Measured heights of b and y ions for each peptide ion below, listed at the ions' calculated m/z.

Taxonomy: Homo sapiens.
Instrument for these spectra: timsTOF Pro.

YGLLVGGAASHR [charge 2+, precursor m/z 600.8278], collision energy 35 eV
221.092 28 b2
312.178 25 y2
334.176 38 b3
399.210 17 y3
447.260 58 b4
470.247 29 y4
541.284 12 y5
546.329 18 b5
598.306 23 y6
655.327 100 y7
754.395 81 y8
867.480 32 y9
980.564 24 y10
1037.585 21 y11

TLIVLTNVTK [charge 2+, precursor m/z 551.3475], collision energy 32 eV
347.229 25 y3
427.292 85 b4
461.272 70 y4
562.320 71 y5
675.404 99 y6
774.472 100 y7
887.556 55 y8

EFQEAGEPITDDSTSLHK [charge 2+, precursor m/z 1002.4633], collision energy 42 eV
405.177 61 b3
534.219 9 b4
585.336 68 y5
605.257 53 b5
672.367 46 y6
791.321 59 b7
902.421 81 y8
1001.457 57 b9
1003.469 100 y9
1213.606 85 y11
1399.670 98 y13